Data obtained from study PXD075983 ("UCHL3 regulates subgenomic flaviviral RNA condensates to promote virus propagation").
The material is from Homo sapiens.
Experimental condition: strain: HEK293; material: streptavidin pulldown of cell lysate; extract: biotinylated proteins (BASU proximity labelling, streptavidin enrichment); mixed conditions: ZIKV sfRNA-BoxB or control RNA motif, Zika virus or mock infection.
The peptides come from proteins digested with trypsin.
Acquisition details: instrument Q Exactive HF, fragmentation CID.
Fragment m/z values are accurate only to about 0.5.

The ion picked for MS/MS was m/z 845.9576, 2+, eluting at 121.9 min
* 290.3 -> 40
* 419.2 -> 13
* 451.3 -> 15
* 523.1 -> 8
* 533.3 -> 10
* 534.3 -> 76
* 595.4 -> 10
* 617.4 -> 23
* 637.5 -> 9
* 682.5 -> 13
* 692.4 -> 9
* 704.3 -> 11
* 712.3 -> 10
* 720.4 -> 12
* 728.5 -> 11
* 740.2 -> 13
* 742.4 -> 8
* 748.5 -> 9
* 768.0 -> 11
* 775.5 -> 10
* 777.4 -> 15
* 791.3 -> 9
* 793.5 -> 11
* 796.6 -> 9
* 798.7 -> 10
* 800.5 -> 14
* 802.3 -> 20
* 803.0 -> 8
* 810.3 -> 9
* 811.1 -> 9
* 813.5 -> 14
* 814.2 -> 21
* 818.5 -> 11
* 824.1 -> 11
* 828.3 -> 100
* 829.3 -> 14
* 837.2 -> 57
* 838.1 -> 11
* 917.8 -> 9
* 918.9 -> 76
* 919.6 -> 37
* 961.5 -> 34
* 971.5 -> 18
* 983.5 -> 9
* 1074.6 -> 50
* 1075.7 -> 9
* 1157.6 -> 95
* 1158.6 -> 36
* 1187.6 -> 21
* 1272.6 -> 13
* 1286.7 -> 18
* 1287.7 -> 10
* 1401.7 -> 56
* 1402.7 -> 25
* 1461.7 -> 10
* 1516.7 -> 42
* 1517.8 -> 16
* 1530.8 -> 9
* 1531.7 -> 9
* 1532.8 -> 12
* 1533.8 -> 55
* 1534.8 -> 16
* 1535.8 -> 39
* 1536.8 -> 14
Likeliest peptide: [+304.2071]-NDWGALILVDDR
Reliability: confident, 99%
Close rivals: n/a
Modified residues: a TMTpro tag on the N-terminus
Theoretical neutral mass: 1689.9011 Da
Precursor mass error: -0.3 ppm
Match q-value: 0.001
Source protein: Fanconi anemia group J protein (BRIP1, Q9BX63)
Species: Homo sapiens
Measured neutral mass: 1689.901 Da
Peaks accounted for:
ion	m/z
y2 +DR	290.3
y5 +LVD	617.4
y9	971.5
y10 +W	1157.6
y11 +D	1272.6
b1 +[+304.2071]-N	419.2
b2 +D	534.3
b3 +W	720.4
b4 +G	777.4
b6 +AL	961.5
b7 +I	1074.6
b8 +L	1187.6
b9 +V	1286.7
b10 +D	1401.7
b11 +D	1516.7
a3	692.4
precursor-H2O^2	837.2
b7 M+1	1075.7
y10 M+1	1158.6
b9 M+1	1287.7
b10 M+1	1402.7
b11 M+1	1517.8